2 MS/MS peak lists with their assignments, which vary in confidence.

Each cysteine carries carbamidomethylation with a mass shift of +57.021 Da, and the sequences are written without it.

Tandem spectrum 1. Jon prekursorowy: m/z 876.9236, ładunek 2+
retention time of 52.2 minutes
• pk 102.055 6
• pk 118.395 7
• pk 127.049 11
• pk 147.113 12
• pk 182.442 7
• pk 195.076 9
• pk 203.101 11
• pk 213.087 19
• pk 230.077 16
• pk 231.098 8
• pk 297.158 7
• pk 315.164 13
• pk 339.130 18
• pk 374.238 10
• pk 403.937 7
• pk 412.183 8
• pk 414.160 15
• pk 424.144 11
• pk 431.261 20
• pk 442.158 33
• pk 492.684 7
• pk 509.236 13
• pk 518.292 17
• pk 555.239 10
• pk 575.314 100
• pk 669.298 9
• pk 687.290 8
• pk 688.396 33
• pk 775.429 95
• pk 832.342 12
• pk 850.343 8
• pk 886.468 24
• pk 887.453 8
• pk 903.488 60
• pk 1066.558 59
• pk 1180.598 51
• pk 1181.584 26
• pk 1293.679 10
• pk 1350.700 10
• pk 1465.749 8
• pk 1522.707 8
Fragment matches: {"147.113": "y1 +K", "374.238": "y4 +GGI", "431.261": "y5 +G", "518.292": "y6 +S", "575.314": "y7 +G", "688.396": "y8 +I", "775.429": "y9 +S", "903.488": "y10 +Q", "1066.558": "y11 +Y", "1180.598": "y12 +N", "1293.679": "y13 +L", "1350.700": "y14 +G", "1465.749": "y15 +N[Deamidated]", "231.098": "b2 +ET", "687.290": "b7", "850.343": "b8 +Y", "886.468": "y10-NH3", "213.087": "b2-H2O", "442.158": "b5-H2O", "555.239": "b6-H2O", "832.342": "b8-H2O", "102.055": "a1", "203.101": "a2", "230.077": "int(GN[Deamidated]G)", "315.164": "int(IGSG)"}
Peptide candidates:
* ETGN[Deamidated]GLNYQSIGSGGGIK, high, 98%
PTMs: deamidation on N4
Calculated mass: 1751.8326 Da
Share of listed intensity explained: 79%
Observed mass: 1751.833 Da

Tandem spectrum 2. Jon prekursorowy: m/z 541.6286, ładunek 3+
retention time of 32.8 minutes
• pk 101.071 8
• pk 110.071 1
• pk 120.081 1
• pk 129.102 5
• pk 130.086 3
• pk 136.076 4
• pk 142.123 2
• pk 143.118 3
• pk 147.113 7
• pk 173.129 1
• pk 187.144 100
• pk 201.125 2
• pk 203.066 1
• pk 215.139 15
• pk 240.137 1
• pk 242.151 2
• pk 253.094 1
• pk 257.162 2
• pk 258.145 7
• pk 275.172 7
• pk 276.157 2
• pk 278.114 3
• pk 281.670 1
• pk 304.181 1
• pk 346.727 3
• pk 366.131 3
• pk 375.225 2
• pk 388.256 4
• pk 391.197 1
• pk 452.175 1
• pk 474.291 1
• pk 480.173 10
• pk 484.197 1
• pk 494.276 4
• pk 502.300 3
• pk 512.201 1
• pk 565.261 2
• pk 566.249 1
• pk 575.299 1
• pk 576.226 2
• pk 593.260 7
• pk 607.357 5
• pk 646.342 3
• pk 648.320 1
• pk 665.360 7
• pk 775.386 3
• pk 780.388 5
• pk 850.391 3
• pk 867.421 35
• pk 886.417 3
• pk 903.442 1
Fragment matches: {"147.113": "y1 +K", "276.157": "y2 +E", "375.225": "y3 +V", "474.291": "y4 +V", "646.342": "y6 +GD", "775.386": "y7 +E", "903.442": "y8 +Q", "494.276": "b4", "607.357": "b5 +I", "304.181": "b5++", "575.299": "b10++", "129.102": "y1-H2O", "130.086": "y1-NH3", "258.145": "y2-H2O", "886.417": "y8-NH3", "665.360": "b12-H2O++", "101.071": "immonium Q", "110.071": "immonium H"}
Peptide candidates:
* VKHD[Methyl]IIQEGDVVEK, medium, 65%
* VK[Methyl]HDIIQEGDVVEK, very low, 25%
Observed mass: 1621.864 Da

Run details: Proteolysis: trypsin. MS2 spectra: HCD, acquired on Orbitrap Fusion Lumos.